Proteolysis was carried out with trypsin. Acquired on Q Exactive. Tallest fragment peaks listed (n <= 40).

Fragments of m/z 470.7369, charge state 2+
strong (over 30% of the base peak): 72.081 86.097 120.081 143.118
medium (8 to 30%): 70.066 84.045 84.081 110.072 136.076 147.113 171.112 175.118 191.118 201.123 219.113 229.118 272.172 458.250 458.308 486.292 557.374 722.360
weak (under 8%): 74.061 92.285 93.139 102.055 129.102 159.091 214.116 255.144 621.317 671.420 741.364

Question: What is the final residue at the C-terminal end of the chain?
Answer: R (arginine).

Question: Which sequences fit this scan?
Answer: FATYWPR, confident, 99%

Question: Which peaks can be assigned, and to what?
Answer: 175.118 y1 +R, 272.172 y2 +P, 458.250 y3 +W, 621.317 y4 +Y, 722.360 y5 +T, 219.113 b2 +FA, 255.144 y2-NH3, 191.118 a2, 70.066 P immonium, 74.061 T immonium, 120.081 F immonium, 136.076 Y immonium, 159.091 W immonium

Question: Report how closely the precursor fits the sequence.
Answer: Theoretical m/z = 470.7374, thus error = -1.1 ppm.

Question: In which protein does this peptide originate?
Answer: Adenylate kinase active site lid domain-containing protein (CTEN210_02727, A0AAD3CI24, Chaetoceros tenuissimus), residues 44 to 50.

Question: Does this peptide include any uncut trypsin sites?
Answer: Count: 0.